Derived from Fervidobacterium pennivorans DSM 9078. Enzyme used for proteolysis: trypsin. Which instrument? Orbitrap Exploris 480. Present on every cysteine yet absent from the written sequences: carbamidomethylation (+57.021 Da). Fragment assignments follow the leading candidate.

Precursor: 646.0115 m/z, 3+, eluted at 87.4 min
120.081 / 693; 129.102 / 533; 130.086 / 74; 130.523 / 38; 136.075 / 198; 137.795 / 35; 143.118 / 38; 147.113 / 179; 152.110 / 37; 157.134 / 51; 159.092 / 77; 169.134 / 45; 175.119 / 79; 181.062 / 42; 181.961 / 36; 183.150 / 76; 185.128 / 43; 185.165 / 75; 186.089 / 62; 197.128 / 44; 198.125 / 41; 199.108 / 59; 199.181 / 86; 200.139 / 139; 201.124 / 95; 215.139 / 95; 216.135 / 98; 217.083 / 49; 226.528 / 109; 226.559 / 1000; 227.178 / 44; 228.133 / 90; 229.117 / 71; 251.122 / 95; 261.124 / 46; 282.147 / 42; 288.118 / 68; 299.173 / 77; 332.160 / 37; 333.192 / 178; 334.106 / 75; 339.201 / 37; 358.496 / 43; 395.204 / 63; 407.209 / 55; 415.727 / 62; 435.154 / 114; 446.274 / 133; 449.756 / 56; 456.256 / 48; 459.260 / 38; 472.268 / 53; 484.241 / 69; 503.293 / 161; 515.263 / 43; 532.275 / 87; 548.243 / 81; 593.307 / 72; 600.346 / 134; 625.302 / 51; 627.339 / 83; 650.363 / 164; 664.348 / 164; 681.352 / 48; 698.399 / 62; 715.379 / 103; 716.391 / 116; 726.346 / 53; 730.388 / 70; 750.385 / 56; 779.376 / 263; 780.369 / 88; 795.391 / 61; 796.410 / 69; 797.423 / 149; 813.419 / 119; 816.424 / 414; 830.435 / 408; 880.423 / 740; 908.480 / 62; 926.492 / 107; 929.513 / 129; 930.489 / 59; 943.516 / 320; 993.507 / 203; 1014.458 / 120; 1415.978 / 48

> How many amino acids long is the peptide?
Its length is 17 residues.

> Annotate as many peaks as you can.
147.113 -> y1 | 333.192 -> y2 | 446.274 -> y3 | 593.307 -> y4 | 664.348 -> y5 | 779.376 -> y6 | 880.423 -> y7 | 993.507 -> y8 | 216.135 -> b2 | 159.092 -> b3++ | 532.275 -> b5 | 716.391 -> b7 | 830.435 -> b8 | 415.727 -> b8++ | 943.516 -> b9 | 472.268 -> b9++ | 129.102 -> y1-H2O | 130.086 -> y1-NH3 | 600.346 -> y5-CH4SO | 715.379 -> y6-CH4SO | 816.424 -> y7-CH4SO | 929.513 -> y8-CH4SO | 198.125 -> b2-H2O | 199.108 -> b2-NH3 | 299.173 -> b3-H2O | 627.339 -> b6-H2O | 813.419 -> b8-NH3 | 407.209 -> b8-NH3++ | 926.492 -> b9-NH3 | 288.118 -> TDA internal | 334.106 -> DAM[Oxidation] internal | 435.154 -> TDAM[Oxidation] internal

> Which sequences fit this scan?
1. SKTTNLANLITDAM[Oxidation]LWK, near certain, 99%

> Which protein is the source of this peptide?
5'-nucleotidase/2',3'-cyclic phosphodiesterase-like hydrolase (Ferpe_0915, H9UBY3), residues 339 to 355.

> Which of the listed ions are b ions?
b2, b3, b5, b7, b8 and b9.

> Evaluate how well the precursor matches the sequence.
The theoretical value, m/z 646.0118, yields a relative error of -0.5 ppm.